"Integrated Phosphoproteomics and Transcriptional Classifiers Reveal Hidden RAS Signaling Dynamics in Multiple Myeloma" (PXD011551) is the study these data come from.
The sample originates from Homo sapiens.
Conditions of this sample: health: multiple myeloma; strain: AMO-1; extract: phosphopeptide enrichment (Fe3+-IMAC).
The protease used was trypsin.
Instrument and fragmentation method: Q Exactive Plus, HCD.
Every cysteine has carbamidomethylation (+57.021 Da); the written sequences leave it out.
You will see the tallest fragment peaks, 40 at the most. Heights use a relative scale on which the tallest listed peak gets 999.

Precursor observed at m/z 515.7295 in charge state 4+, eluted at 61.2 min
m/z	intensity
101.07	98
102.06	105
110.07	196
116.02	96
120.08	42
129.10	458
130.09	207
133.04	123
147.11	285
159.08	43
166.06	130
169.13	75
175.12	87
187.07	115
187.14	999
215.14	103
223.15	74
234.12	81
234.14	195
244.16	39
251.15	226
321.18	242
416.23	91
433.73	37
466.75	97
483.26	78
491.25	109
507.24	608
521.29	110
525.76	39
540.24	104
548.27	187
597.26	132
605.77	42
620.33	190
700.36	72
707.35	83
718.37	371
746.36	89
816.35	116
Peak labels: 102.06: Imm-E; 110.07: Imm-H; 120.08: Imm-F; 129.10: y_1-H2O; 130.09: y_1-NH3; 133.04: Imm-C(cam); 147.11: y_1; 159.08: internal GE-CO; 187.07: internal GE; 223.15: a_2; 234.14: y_2; 251.15: b_2; 321.18: y_3; 433.73: b_7-H3PO4^2; 491.25: b_8-H3PO4^2; 507.24: y_5; 540.24: b_8^2; 548.27: b_9-H3PO4^2; 597.26: b_9^2; 620.33: y_6; 707.35: y_7
Candidates, best first:
  LHKRDS(ph)FDNCSLGESSK, probability 0.99
PTMs: phosphorylation on S6 | Chemical formula: C81H131N26O33PS | Monoisotopic mass: 2058.8830 Da | Matched intensity: 57% | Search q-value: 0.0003 | Taxon: Homo sapiens | Precursor neutral mass: 2058.889 Da | Stretches of unproven order: L1-H2, K3-D8, G13-E14